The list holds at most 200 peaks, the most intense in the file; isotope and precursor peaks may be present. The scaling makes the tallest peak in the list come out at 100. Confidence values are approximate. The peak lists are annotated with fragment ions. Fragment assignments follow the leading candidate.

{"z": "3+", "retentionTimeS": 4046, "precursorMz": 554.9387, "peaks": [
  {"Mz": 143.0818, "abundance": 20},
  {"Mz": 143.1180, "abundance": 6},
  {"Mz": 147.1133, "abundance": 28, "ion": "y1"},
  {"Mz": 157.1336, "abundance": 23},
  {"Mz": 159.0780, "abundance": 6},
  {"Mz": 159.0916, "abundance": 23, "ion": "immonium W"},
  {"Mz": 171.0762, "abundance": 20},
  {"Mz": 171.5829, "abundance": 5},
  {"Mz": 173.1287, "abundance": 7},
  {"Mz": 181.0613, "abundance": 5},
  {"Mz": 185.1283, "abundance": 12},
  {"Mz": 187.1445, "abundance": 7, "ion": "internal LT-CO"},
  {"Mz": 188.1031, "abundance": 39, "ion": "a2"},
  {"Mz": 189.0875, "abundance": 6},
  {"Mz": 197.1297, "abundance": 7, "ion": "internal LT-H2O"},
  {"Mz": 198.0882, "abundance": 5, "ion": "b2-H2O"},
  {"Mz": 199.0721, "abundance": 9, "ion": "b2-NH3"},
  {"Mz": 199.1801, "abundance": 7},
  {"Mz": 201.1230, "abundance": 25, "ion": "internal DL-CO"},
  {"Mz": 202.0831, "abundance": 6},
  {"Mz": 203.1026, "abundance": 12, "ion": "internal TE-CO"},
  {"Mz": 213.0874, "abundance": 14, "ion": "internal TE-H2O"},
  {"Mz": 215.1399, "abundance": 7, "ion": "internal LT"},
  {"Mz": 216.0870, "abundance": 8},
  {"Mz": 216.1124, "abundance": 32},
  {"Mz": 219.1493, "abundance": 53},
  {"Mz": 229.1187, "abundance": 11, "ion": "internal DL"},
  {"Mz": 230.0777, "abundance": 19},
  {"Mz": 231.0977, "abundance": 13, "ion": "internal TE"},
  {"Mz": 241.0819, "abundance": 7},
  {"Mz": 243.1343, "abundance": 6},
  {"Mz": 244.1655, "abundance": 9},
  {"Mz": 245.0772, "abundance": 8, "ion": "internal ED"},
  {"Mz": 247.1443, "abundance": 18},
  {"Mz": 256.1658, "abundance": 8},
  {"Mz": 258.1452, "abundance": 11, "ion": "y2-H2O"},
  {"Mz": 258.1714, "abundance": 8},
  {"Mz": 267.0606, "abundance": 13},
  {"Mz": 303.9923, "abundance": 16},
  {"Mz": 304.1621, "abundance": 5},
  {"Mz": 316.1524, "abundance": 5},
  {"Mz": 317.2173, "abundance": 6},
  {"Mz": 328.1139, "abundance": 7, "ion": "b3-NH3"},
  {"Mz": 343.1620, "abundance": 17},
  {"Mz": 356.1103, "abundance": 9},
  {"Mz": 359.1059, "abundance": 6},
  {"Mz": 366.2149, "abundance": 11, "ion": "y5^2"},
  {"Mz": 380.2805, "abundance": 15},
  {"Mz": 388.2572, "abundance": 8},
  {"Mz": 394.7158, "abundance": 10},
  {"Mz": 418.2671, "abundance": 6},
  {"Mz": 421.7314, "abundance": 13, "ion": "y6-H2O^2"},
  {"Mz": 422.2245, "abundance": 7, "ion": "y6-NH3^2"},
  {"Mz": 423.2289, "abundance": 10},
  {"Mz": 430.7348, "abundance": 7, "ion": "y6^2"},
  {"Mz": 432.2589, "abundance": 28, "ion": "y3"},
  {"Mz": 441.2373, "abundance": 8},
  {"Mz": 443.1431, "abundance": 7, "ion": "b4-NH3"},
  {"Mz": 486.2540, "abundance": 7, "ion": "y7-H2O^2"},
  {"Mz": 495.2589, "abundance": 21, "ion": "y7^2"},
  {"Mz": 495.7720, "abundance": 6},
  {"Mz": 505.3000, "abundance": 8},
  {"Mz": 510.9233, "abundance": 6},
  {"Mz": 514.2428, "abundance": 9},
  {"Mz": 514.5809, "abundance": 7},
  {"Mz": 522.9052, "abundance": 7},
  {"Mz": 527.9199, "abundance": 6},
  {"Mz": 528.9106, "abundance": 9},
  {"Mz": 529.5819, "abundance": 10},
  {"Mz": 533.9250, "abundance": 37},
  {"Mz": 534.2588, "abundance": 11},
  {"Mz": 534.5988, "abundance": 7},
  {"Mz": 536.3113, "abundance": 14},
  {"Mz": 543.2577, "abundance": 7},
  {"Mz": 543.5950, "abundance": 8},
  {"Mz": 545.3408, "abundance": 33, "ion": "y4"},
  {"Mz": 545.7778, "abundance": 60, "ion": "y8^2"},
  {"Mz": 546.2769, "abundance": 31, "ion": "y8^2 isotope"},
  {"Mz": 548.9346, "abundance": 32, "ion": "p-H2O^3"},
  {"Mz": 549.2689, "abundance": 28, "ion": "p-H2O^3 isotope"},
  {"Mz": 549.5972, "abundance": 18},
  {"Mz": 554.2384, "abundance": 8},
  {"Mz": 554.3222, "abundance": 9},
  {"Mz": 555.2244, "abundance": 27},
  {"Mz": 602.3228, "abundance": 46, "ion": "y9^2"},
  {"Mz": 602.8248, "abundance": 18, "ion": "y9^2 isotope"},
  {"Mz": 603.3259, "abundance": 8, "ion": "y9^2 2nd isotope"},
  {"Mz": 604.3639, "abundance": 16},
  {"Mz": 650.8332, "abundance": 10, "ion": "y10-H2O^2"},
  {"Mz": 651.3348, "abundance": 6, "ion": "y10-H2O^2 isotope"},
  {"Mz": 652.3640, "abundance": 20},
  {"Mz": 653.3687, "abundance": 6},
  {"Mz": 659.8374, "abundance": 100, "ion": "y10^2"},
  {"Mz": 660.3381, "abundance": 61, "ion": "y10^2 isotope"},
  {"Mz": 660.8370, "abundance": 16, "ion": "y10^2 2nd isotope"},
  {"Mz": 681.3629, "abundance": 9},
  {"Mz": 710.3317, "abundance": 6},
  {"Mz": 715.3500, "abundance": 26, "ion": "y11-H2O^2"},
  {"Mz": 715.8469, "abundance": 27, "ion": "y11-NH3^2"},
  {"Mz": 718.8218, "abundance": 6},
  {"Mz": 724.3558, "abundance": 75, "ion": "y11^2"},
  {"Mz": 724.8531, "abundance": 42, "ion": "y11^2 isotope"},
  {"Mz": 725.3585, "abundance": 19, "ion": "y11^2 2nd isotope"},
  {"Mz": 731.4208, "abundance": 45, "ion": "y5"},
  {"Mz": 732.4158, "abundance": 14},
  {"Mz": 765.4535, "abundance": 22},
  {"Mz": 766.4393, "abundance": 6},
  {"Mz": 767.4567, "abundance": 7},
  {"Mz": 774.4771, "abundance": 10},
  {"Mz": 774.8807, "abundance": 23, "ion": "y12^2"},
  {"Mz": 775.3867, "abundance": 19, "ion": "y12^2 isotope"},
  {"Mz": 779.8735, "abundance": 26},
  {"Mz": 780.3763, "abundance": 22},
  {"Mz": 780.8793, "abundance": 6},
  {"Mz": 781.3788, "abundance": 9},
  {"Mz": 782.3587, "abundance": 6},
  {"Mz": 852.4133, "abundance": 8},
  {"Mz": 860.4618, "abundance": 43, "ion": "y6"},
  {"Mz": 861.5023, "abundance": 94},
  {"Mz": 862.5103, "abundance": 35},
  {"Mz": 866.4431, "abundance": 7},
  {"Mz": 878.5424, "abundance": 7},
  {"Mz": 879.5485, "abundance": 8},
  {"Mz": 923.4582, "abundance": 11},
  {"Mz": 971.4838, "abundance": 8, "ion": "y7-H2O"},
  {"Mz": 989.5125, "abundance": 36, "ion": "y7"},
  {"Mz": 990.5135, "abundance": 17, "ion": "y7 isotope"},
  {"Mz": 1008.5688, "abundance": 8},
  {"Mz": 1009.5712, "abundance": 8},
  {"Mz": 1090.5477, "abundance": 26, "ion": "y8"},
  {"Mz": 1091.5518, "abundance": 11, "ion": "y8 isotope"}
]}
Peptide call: NTEDLTEEWLREK
Confidence in the match: confident
Formula: C71H111N19O27
Calculated mass: 1661.7897 Da
Bond coverage: 11 of 12
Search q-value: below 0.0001
Protein: Glia maturation factor beta (GMFB, P60984)
Location: 125-137
Precursor neutral mass: 1661.794 Da
Order not fixed by the main ion series: R11-E12

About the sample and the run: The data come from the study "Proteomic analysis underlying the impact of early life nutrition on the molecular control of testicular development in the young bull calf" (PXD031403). The material is from Bos taurus. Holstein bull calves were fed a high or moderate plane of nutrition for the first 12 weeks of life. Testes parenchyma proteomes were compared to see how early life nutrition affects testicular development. Experimental condition: material: testes parenchyma. Protein cleavage by trypsin. MS/MS on Q Exactive, fragmentation by HCD.